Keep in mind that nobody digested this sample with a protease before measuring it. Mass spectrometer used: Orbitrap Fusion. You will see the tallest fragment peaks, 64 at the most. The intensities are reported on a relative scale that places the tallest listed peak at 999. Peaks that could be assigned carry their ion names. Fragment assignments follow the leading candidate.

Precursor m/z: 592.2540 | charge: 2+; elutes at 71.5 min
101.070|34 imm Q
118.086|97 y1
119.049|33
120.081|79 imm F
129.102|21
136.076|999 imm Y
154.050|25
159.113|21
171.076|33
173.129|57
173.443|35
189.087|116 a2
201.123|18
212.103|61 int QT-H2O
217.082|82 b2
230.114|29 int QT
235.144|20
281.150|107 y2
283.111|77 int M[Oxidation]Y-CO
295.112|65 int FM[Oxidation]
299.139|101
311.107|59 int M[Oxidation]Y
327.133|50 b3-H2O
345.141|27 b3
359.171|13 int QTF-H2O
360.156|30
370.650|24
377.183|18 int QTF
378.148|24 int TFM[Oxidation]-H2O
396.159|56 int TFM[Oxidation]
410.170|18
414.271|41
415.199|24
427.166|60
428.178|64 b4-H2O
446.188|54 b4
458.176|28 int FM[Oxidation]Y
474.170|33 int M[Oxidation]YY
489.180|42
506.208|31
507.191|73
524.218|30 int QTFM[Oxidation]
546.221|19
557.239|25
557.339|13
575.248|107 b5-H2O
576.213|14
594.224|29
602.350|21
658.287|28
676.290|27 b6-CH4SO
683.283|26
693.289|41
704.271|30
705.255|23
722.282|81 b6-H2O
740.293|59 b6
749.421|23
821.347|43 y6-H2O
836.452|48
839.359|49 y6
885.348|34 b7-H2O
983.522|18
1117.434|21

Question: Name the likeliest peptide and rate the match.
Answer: SEQTFM[Oxidation]YYV
Est. probability: 0.99
Further peaks fit a co-eluting peptide: SLFSFTSPAVK/2 at m/z 592.32, with 201.12 is b2, 414.27 is y4, 602.35 is y6, 749.42 is y7, 836.45 is y8, 983.52 is y9